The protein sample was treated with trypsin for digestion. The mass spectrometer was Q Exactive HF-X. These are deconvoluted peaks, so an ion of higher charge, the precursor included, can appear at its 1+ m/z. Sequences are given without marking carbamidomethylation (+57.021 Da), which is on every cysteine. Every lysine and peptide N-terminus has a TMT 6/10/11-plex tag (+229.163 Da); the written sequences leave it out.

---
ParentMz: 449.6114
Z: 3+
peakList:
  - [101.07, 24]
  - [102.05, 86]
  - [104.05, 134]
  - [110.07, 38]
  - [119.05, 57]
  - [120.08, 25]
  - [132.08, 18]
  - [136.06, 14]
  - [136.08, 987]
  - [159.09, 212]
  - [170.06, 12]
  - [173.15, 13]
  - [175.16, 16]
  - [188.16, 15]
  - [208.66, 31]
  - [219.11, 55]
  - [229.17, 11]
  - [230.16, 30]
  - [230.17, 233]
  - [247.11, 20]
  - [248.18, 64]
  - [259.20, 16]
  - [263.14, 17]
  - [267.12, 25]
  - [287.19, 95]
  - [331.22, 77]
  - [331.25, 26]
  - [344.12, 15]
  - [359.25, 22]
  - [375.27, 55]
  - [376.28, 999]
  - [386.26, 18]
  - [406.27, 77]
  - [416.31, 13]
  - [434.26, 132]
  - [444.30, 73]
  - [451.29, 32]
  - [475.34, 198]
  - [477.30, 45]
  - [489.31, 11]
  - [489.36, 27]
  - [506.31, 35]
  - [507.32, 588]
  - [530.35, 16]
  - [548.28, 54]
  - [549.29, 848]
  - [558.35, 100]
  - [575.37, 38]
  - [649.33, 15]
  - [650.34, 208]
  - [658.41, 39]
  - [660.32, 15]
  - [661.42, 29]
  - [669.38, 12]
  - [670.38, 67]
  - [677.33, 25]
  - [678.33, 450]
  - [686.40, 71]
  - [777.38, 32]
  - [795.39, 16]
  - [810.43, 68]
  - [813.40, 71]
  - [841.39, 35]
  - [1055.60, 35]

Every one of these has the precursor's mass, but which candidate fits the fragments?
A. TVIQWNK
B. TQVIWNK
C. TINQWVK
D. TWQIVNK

C. Matched b and y ions: 2 for A, 3 for B, 7 for C and 2 for D.

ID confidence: 0.99
Peak labels: 101.07 (immonium Q); 159.09 (immonium W); 230.17 (tag ion); 331.22 (b1); 359.25 (y1-NH3); 376.28 (y1); 416.31 (a2); 444.30 (b2); 475.34 (y2); 530.35 (a3); 558.35 (b3); 658.41 (a4); 661.42 (y3); 669.38 (b4-NH3); 686.40 (b4)